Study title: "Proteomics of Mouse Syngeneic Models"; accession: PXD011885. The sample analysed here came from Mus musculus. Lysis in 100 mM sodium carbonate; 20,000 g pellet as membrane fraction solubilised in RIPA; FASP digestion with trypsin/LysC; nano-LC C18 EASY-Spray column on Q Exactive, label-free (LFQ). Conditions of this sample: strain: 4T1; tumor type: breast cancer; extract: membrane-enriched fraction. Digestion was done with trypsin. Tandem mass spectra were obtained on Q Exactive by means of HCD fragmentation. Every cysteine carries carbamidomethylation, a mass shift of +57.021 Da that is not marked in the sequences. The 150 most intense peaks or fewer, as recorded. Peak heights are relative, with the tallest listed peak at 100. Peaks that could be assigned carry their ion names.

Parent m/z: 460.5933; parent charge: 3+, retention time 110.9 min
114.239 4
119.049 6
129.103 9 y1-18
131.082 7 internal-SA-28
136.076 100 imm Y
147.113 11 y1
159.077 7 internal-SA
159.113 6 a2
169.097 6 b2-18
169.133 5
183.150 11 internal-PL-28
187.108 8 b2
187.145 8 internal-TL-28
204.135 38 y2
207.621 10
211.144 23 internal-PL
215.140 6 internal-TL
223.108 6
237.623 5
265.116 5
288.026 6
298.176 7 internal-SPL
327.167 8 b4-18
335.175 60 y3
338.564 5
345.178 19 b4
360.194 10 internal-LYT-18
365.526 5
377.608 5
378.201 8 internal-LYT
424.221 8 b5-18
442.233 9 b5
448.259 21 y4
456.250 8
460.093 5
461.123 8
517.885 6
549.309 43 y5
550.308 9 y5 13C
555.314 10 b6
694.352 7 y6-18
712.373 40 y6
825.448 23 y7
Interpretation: VSASPLLYTLMGK (0.99)
Modified residues: none
Bond coverage: 10 of 12
Taxon: Mus musculus